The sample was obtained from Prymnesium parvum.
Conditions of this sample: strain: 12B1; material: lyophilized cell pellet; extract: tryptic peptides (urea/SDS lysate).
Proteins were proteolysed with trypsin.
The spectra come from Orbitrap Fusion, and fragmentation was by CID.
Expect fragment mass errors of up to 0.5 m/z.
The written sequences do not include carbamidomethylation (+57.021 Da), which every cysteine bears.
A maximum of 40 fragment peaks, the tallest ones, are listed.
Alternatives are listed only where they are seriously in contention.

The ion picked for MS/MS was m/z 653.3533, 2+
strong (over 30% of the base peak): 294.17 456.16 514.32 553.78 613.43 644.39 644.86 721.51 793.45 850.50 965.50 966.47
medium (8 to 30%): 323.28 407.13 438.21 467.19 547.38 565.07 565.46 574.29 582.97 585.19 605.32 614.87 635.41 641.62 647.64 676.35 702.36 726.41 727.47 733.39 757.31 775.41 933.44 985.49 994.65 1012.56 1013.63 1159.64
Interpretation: [+27.9949]-IAKDEGVSAIFK, 0.90
PTMs: formylation on the N-terminus | Precursor error: -4.3 ppm | Matched intensity: 48% | Bond coverage: 7 of 11 | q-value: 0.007 | Observed mass: 1304.692 Da | Residues whose order the peaks leave open: A2-K3, G6-V7, S8-I10
Peak labels: y2 = 294.17 | y5 = 565.46 | y7 = 721.51 | y8 = 850.50 | y9 = 965.50 | y11^2 = 582.97 | b4 = 456.16 | b5 = 585.19 | b10 = 1012.56 | b11 = 1159.64 | b3-H2O = 323.28 | b4-H2O = 438.21 | y5-H2O or y10^2 = 547.38 | precursor-H2O^2 = 644.39 | y9 isotope = 966.47 | b10 isotope = 1013.63